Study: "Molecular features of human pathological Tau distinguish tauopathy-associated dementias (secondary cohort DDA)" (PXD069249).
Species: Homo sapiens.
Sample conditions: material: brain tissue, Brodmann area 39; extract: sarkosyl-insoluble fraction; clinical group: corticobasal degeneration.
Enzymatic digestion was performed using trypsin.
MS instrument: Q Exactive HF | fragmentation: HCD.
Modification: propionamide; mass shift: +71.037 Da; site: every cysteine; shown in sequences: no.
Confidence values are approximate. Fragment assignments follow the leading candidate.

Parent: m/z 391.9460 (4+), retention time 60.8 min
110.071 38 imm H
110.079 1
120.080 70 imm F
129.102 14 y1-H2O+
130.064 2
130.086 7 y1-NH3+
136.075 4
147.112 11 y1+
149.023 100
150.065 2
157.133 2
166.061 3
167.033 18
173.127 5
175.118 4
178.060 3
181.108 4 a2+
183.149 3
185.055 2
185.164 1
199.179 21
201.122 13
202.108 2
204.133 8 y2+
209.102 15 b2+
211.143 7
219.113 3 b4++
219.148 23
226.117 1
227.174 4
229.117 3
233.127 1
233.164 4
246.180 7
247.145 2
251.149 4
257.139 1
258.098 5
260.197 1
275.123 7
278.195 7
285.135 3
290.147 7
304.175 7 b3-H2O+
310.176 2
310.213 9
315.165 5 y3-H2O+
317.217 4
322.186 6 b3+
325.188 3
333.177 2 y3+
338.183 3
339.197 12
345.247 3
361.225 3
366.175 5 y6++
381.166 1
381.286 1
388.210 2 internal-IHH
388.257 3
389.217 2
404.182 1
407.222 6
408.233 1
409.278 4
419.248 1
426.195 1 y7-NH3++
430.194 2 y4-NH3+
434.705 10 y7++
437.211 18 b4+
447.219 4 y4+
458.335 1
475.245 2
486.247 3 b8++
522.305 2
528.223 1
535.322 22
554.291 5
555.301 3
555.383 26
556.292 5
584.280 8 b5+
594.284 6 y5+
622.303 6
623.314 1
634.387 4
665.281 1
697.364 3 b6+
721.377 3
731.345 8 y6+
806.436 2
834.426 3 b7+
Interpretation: HALDFIHHFNEGK (prob. 0.99)
Formula: C72H101N21O19
Monoisotopic mass: 1563.7583 Da
Error: -2.1 ppm
Matched intensity: 39%
Backbone bonds with an ion: 11 of 12
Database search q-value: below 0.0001
Protein's organism: Homo sapiens